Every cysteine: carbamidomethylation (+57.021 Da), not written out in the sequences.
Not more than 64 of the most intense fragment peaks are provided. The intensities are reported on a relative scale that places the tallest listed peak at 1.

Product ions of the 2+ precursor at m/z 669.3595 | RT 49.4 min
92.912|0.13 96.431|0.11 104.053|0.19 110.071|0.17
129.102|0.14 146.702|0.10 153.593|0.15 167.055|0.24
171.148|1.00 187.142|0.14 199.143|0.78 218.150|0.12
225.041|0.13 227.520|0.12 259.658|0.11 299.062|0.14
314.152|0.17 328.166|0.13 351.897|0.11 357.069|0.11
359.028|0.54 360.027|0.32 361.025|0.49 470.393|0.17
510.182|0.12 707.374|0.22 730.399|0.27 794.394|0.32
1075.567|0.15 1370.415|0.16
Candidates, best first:
  VVMTLSGAM(ox)TIAK, very likely
PTMs: oxidation on M9
Formula: C57H104N14O18S2
Error: -3.7 ppm
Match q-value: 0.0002
Protein: Putative Deoxyhypusine synthase (NITMOv2_4302, A0A0K2GII3)
Precursor neutral mass: 1336.704 Da
Order not fixed by the main ion series: M3-L5, G7-I11, A12-K13
Peak identities:
m/z 104.053: M immonium
m/z 129.102: y1-H2O
m/z 171.148: a2
m/z 199.143: b2
m/z 218.150: y2
m/z 707.374: y7
m/z 794.394: y8

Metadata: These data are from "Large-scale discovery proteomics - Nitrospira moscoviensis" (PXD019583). Source species: Nitrospira moscoviensis. The sample: run type: fraction series; strain: M-1; genome: NZ_CP011801.1; material: cells; medium: NOB mineral salts medium with nitrite; setting: membrane bioreactor, steady state; extract: soluble protein fraction, high pH reversed-phase fractionated; fraction: high pH fraction 7. Digestion enzyme: trypsin. Data were collected on Q Exactive.